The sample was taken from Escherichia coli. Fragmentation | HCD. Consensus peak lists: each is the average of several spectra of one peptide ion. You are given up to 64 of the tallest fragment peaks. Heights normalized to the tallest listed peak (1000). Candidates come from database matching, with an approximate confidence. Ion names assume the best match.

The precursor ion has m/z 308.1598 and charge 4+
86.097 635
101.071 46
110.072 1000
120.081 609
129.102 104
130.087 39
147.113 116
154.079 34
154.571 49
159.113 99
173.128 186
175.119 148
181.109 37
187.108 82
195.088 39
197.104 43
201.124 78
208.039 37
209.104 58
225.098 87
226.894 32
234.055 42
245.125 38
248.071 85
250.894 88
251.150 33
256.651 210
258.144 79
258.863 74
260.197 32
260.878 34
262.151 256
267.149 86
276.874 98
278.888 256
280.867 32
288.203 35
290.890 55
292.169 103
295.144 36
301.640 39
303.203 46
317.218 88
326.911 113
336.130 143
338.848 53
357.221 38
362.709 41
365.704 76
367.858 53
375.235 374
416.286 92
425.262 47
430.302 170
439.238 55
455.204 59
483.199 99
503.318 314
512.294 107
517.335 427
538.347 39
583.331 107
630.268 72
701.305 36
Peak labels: 175.119 is y1, 262.151 is y2, 375.235 is y3, 512.294 is y4, 256.651 is y4^2+, 583.331 is y5, 292.169 is y5^2+, 365.704 is y6^2+, 439.238 is y7^2+, 338.848 is y8^3+, 367.858 is y9^3+, 245.125 is y2-NH3, 357.221 is y3-H2O, 336.130 is b3-NH3, 483.199 is b4-NH3, 630.268 is b5-NH3, 701.305 is b6-NH3, 101.071 is a1, 173.128 is int(LS-CO), 181.109 is int(AH-CO), 197.104 is int(SH-CO), 201.124 is int(LS), 209.104 is int(AH), 225.098 is int(SH), 251.150 is int(HL), 267.149 is int(FF-CO), 295.144 is int(FF), 86.097 is L/I immonium, 110.072 is H immonium, 120.081 is F immonium
What it could be:
  QSHFFAHLSR, almost certain
Cleavages seen: 9 of 9 | Taxon: Escherichia coli